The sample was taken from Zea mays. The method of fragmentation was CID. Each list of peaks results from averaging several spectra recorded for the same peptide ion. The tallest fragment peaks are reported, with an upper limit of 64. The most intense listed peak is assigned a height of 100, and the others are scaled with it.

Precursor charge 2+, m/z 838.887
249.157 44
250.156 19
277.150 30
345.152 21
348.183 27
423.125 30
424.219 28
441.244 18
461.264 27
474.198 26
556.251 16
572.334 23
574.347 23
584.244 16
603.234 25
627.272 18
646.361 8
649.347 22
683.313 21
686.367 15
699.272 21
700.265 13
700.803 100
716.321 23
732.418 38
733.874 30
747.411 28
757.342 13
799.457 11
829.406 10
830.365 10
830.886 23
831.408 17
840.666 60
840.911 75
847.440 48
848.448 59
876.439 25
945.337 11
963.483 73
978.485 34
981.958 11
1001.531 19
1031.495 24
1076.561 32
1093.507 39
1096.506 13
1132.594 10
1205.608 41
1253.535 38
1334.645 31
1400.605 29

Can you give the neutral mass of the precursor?
The m/z less the proton mass (1.00728), all multiplied by 2, is 1675.759 Da.

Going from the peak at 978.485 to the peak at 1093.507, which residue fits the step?
The peaks are 115.022 apart, matching aspartate (D) with residue mass 115.027.

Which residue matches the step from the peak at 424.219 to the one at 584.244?
gap=160.025; residue=cysteine (C) with carbamidomethylation; residue mass=160.031

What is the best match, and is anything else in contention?
YIFC[Carbamidomethyl]DMDGTLLNSK [very strong]

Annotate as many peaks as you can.
a(2) = 249.157 | b(2) = 277.150 | y(3) = 348.183 | internal-FC[Carbamidomethyl]D = 423.125 | b(3) = 424.219 | y(4) = 461.264 | a(4) = 556.251 | y(5) = 574.347 | b(4) = 584.244 | y(11)^2 = 627.272 | b(5) = 699.272 | b(5) iso1 = 700.265 | y(12)^2 = 700.803 | y(7) = 732.418 | y(13)^2 = 757.342 | parent-NH3^2 = 830.365 | y(8) = 847.440 | b(7) = 945.337 | y(9) = 978.485 | y(10) = 1093.507 | y(11) = 1253.535 | y(12) = 1400.605

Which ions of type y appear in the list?
y3, y4, y5, y7, y8, y9, y10, y11, y12 and y13.

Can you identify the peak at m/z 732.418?
It is y(7) at m/z 732.418: the last 7 residues (GTLLNSK), charge 1+.

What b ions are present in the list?
b2, b3, b4, b5 and b7.